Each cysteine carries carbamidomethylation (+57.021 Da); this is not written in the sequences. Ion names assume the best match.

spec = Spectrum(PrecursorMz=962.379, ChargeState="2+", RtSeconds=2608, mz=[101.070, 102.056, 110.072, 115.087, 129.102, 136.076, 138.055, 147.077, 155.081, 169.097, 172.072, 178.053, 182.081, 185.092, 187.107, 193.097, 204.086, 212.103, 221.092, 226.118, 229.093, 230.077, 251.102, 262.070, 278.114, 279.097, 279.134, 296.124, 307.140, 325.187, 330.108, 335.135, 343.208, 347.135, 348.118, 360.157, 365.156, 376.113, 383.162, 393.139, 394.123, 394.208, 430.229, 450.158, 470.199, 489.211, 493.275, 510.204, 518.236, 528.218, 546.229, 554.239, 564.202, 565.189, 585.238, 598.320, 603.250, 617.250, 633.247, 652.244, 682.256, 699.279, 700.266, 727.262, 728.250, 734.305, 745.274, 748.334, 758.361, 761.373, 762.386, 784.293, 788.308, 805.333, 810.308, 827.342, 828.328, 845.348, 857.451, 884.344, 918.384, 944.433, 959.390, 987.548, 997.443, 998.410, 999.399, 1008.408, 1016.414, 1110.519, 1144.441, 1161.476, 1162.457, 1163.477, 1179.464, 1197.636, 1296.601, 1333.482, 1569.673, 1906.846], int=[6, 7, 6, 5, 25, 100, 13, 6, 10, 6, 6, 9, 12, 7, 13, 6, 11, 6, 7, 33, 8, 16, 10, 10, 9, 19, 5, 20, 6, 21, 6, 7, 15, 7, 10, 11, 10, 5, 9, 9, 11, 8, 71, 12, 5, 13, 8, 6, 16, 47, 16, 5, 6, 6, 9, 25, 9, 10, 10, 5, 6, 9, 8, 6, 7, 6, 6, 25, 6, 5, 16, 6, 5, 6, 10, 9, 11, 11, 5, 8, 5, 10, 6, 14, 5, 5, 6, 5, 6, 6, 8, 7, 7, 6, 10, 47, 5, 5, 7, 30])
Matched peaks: [(182.081, "y(1)+ +Y"), (296.124, "y(2)+ +N"), (745.274, "y(7)+"), (172.072, "b(3)+ +GGG"), (229.093, "b(4)+ +G"), (383.162, "b(6)+ +PG"), (546.229, "b(7)+ +Y"), (603.250, "b(8)+ +G"), (845.348, "b(10)+ +NQ"), (959.390, "b(12)+ +GG"), (1016.414, "b(13)+ +G"), (1179.464, "b(14)+ +Y"), (278.114, "y(2)-H2O+"), (279.097, "y(2)-NH3+"), (393.139, "y(3)-H2O+"), (394.123, "y(3)-NH3+"), (727.262, "y(7)-H2O+"), (728.250, "y(7)-NH3+"), (365.156, "b(6)-H2O+"), (528.218, "b(7)-H2O+"), (585.238, "b(8)-H2O+"), (699.279, "b(9)-H2O+"), (700.266, "b(9)-NH3+"), (827.342, "b(10)-H2O+"), (828.328, "b(10)-NH3+"), (998.410, "b(13)-H2O+"), (999.399, "b(13)-NH3+"), (1161.476, "b(14)-H2O+"), (1162.457, "b(14)-NH3+"), (518.236, "a(7)+"), (212.103, "GGP internal"), (335.135, "YGN internal"), (450.158, "GYDN internal"), (489.211, "PGYGN internal"), (101.070, "Q immonium"), (136.076, "Y immonium")]
First choice: GGGGPGYGNQGGGYGGGYDNY (0.99)
Mods: none; Theoretical neutral mass: 1922.7456 Da; Intensity explained: 40%; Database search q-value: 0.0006; Protein match: Heterogeneous nuclear ribonucleoproteins A2/B1 (Hnrnpa2b1, O88569); Neutral mass: 1922.743 Da; Residues whose order the peaks leave open: P5-G6, N9-Q10, G15-D19

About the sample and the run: Sample from Mus musculus. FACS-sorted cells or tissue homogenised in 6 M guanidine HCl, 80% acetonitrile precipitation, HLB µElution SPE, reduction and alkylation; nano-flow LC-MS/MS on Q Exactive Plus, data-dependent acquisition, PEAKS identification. The peptides were analyzed without enzymatic digestion.